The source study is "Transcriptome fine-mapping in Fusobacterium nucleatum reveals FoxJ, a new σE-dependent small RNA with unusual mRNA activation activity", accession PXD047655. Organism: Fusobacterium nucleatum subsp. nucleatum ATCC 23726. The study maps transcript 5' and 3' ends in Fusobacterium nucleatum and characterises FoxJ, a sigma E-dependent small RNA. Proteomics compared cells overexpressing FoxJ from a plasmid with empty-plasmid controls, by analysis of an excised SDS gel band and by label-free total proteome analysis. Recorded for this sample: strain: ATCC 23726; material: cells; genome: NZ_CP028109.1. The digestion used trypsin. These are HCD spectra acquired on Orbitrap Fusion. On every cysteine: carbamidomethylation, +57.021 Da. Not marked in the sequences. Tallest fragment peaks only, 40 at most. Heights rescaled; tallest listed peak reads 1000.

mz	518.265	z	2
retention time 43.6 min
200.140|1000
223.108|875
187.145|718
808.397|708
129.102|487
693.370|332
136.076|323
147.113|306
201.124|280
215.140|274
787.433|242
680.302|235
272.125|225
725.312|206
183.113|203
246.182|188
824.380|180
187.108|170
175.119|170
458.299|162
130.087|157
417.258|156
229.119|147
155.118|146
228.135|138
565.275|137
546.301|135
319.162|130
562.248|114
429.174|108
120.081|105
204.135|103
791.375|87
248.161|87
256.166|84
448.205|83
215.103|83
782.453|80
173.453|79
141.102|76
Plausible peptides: {"NIDFENRK": 0.99}
Mods: none
Bond coverage: 5 of 7
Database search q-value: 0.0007
Source protein: Ribosome maturation factor RimM (rimM, Q8RGK8)
Protein positions: 150-157
Protein's organism: Fusobacterium nucleatum
Measured neutral mass: 1034.515 Da
Order not shown by the fragments: N1-I2, N6-R7
Assignments: 120.081 [imm F] | 129.102 [y1-H2O] | 130.087 [y1-NH3] | 147.113 [y1] | 200.140 [a2] | 228.135 [b2] | 417.258 [y3] | 546.301 [y4] | 693.370 [y5] | 791.375 [y6-NH3] | 808.397 [y6]